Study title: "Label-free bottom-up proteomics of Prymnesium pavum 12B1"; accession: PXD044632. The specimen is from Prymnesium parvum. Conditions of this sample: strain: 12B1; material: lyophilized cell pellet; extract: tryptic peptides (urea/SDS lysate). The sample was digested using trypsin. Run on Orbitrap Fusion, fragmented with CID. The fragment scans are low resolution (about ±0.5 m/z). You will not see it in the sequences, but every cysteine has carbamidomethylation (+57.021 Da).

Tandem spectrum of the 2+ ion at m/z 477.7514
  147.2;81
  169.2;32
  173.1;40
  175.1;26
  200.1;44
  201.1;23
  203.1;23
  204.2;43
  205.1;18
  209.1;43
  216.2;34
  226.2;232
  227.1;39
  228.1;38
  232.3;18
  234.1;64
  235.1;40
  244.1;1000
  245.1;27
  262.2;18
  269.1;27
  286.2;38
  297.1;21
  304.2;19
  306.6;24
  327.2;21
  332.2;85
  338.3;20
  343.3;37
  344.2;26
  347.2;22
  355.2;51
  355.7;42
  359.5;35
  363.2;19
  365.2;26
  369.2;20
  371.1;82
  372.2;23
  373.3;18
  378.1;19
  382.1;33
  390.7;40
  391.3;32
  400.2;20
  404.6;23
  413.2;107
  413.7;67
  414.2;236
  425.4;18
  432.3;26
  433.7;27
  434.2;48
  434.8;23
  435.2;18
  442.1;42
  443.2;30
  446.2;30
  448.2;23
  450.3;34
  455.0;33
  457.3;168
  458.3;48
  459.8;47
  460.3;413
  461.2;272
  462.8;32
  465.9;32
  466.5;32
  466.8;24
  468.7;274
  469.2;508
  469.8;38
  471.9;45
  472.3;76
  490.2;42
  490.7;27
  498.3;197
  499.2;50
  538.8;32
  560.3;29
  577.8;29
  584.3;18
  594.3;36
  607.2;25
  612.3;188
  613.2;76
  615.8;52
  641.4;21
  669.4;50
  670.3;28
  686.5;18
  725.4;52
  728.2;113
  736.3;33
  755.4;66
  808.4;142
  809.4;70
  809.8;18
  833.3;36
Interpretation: ERPDNPVK [probable]
PTMs: none
Calculated monoisotopic mass: 953.4930 Da
Mass error: -5.0 ppm
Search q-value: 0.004
Protein match: DUF6815 domain-containing protein (AB1Y20_007613, A0AB34IVD7)
Location: 27-34
Organism: Prymnesium parvum
Neutral mass: 953.488 Da
Peak assignments: precursor-H2O 2+ at 469.2, b4 at 498.3, b5 at 612.3, y4 at 457.3, b7 at 808.4, y7 2+ at 413.2, y1 at 147.2, b5 M+1 at 613.2, b7 M+1 at 809.4, b4 M+1 at 499.2, y6 at 669.4, y4 M+1 at 458.3, b2 at 286.2, y3 at 343.3, b5-H2O at 594.3, y6 M+1 at 670.3, b2-NH3 at 269.1, b3-H2O at 365.2